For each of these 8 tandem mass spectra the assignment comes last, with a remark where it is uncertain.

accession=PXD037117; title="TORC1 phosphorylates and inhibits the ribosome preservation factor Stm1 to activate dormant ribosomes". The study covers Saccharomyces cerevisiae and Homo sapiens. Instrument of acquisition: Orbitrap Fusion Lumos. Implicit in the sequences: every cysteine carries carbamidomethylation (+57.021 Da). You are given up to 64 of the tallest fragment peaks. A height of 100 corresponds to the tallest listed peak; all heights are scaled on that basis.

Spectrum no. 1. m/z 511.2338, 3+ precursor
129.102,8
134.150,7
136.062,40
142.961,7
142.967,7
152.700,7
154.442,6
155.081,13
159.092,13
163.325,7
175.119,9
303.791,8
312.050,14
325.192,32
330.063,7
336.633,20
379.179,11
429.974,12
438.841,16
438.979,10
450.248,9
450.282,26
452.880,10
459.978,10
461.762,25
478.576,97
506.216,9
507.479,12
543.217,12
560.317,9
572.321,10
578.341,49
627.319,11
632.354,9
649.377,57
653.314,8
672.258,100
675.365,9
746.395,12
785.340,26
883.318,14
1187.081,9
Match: not identified

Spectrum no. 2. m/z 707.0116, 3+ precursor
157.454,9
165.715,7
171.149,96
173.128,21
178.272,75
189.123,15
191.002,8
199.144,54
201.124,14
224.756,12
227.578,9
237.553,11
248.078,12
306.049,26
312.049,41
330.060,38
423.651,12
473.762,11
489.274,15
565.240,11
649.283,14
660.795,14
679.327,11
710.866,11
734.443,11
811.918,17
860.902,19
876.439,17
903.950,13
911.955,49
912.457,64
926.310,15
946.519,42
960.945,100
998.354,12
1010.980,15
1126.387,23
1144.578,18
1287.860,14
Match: unidentified

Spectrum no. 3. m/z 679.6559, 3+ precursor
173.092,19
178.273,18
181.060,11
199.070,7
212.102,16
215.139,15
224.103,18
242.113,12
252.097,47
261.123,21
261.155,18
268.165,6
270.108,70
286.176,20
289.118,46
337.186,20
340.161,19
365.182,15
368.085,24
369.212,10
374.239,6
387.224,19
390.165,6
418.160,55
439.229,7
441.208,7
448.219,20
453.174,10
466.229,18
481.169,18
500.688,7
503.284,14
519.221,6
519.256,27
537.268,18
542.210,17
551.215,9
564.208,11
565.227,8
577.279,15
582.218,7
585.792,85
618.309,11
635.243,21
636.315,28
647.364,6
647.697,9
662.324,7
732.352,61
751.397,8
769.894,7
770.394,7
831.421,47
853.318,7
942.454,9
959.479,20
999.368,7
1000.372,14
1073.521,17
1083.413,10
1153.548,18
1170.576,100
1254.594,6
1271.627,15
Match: (+42.01)-SS(+79.97)AITALTPNQVNDELNK
Match confidence: 0.80
Could also be: (+42.01)-S(+79.97)SAITALTPNQVNDELNK - 0.15
Fragment matches, assuming the first:
173.09,TA internal
199.07,b2-H3PO4
212.10,PN internal
215.14,IT internal
261.16,y2
268.17,AIT-H2O internal
270.11,b3-H3PO4
286.18,AIT internal
340.16,PNQ internal
368.09,b3
374.24,y3
387.22,TALT internal
439.23,PNQV internal
441.21,TPNQ internal
453.17,a4
481.17,b4
503.28,y4
537.27,y9++
564.21,b5-H2O
577.28,y10-NH3++
582.22,b5
585.79,y10++
618.31,y5
635.24,b6-H2O
636.32,y11++
732.35,y6
769.89,y14-H2O++
770.39,y14-H2O++ 13C
831.42,y7
942.45,y8-NH3
959.48,y8
1073.52,y9
1153.55,y10-NH3
1170.58,y10
1254.59,y11-NH3
1271.63,y11

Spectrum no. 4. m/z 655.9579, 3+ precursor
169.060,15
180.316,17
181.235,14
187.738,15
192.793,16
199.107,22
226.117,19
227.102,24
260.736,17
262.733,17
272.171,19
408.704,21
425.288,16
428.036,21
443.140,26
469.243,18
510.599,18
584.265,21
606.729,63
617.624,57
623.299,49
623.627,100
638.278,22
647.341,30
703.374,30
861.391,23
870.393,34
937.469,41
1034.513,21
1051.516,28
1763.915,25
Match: no reliable match

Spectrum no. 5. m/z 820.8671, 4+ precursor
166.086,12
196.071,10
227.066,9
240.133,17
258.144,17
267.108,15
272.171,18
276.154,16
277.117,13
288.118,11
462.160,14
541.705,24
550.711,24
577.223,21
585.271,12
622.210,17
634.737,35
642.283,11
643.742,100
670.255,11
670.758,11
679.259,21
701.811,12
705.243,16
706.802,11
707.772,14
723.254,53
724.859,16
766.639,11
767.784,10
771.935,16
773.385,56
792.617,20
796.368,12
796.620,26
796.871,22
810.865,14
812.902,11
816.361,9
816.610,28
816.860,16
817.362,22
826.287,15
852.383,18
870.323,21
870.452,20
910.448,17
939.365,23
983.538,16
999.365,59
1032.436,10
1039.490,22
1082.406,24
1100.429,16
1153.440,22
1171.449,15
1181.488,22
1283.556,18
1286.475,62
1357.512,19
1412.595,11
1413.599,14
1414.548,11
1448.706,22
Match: unassigned

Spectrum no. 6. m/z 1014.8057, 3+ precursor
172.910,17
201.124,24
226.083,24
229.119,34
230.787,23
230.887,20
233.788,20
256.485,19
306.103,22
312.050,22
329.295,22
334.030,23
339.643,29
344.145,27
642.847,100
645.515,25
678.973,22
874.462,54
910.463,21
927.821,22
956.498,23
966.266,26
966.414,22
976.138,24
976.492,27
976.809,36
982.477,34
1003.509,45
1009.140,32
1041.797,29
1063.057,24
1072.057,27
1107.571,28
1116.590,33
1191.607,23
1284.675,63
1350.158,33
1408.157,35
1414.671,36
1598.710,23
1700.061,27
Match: not identified

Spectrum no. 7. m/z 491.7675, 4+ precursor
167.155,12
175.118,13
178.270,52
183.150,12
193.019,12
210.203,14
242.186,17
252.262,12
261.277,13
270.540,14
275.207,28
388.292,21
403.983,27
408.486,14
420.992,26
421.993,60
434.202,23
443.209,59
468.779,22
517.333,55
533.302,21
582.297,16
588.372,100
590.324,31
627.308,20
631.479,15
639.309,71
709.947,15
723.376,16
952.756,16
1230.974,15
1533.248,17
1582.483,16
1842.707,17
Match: unassigned

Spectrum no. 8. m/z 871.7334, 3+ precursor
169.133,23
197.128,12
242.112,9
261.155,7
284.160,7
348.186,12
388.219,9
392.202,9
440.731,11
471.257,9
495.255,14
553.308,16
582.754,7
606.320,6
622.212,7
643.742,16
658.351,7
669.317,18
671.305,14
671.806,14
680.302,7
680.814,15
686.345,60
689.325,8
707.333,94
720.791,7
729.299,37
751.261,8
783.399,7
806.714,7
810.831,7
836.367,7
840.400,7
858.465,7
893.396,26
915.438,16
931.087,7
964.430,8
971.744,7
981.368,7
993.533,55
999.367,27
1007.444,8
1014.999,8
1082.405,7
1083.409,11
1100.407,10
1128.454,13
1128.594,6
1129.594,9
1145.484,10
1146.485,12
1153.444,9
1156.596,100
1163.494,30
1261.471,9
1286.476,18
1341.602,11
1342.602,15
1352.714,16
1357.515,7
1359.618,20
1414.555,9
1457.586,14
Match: KSTAPSNPPIYPVSS(+79.97)NGEPDFSNK
Match confidence: 0.65
Could also be: KSTAPSNPPIYPVS(+79.97)SNGEPDFSNK - 0.35
Fragment matches, assuming the first:
169.13,PV-CO internal
197.13,PV internal
261.16,y2
284.16,PVS internal
348.19,y3
388.22,b4
392.20,b8++
440.73,b9++
471.26,PPIY internal
495.26,y4
606.32,PSNPPI internal
658.35,a7
669.32,b7-NH3
686.35,b7
689.33,y6-H2O
707.33,y6
720.79,y13-NH3++
729.30,y13++
783.40,b8
810.83,y14++
836.37,y7
893.40,y8
915.44,y17-H3PO4++
964.43,y17++
993.53,b10
1007.44,y9
1128.59,a11
1129.59,a11 13C
1156.60,b11
1163.49,y11-H3PO4
1261.47,y11
1352.71,b13
1359.62,y13-H3PO4
1457.59,y13